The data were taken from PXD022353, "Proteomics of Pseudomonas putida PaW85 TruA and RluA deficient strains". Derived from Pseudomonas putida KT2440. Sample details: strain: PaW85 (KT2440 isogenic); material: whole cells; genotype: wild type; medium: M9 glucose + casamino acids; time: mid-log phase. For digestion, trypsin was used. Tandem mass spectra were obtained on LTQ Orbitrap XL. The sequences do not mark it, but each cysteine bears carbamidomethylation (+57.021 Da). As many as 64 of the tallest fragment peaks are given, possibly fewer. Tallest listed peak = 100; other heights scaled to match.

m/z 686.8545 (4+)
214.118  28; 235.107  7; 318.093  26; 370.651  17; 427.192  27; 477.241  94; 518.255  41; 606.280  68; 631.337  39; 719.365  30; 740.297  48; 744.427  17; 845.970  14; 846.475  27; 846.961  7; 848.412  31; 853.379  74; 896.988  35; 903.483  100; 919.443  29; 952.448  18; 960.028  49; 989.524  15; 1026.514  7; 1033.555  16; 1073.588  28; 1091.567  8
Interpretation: RHDSDELVTTFELKTEVLLDEVR (confidence 90%)
Mods: none
Molecular formula: C119H194N32O42
Mass error: -5.1 ppm
Bonds covered: 8 of 22
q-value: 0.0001
Organism: Pseudomonas putida
Neutral mass: 2743.389 Da
Peak labels:
y4: 518.26
y5: 631.34
y6: 744.43
y9: 1073.59
y14++: 846.48
y15++: 896.99
b6: 740.30
b6++: 370.65
b7: 853.38
b7++: 427.19
b8: 952.45
int DSD: 318.09